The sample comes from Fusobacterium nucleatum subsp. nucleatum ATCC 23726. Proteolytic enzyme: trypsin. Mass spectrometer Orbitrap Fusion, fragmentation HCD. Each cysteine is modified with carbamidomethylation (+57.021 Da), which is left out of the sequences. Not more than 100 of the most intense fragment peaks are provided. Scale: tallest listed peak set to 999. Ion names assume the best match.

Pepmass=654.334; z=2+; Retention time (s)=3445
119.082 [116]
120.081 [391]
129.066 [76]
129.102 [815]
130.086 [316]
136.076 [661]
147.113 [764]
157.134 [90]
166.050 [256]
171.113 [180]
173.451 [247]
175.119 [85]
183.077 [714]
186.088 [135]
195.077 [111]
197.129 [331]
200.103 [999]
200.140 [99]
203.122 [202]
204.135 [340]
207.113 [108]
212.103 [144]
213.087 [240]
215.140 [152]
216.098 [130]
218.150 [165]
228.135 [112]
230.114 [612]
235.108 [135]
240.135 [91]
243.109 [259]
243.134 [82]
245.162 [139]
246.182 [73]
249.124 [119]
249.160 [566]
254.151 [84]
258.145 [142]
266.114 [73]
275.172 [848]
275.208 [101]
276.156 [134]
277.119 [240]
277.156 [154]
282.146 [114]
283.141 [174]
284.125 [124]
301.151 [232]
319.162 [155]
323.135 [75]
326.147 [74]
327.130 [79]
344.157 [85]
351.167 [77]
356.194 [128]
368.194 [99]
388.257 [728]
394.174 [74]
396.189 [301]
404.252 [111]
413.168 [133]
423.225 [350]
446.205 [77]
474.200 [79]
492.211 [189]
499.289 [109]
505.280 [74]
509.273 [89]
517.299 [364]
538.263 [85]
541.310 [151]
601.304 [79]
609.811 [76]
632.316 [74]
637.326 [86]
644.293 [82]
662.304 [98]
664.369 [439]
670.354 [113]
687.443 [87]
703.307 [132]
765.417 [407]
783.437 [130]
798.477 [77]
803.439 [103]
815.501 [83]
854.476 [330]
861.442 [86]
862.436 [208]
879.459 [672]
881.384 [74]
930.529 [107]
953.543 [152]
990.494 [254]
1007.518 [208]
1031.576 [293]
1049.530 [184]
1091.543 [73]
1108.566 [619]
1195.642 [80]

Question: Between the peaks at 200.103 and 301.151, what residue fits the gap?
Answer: It works out to 101.048, which fits threonine (T) (residue mass 101.048).

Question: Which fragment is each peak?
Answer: Imm-F 120.081; int(GA) 129.066; y1-H2O 129.102; y1-NH3 130.086; y1 147.113; b2-NH3 183.077; b2 200.103; y2-H2O 200.140; int(QT-H2O) 212.103; int(EI-CO) 215.140; int(NT) 216.098; y2 218.150; int(QT) 230.114; int(QN) 243.109; int(EI) 243.134; int(TF) 249.124; y3-NH3 258.145; y3 275.172; int(FE) 277.119; b3-H2O 283.141; b3-NH3 284.125; b3 301.151; int(TQN-H2O) 326.147; int(TQN) 344.157; y4 388.257; int(NTFE) 492.211; y5-H2O 499.289; y5 517.299; y11-H2O^2 609.811; y6 664.369; y7 765.417; y8-H2O 861.442; y8-NH3 862.436; y8 879.459; y9-NH3 990.494; y9 1007.518; y10-NH3 1091.543; y10 1108.566

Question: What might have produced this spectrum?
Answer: AQTQNTFEIGAK, 99%
Likely also present: IGGQVALEHSIGK/2 at m/z 654.87, with b2 171.113; y2 204.135; b3 228.135; b4 356.194; y4 404.252; y5 541.310; y6 670.354; y7 783.437; y8 854.476; y9 953.543; y12 1195.642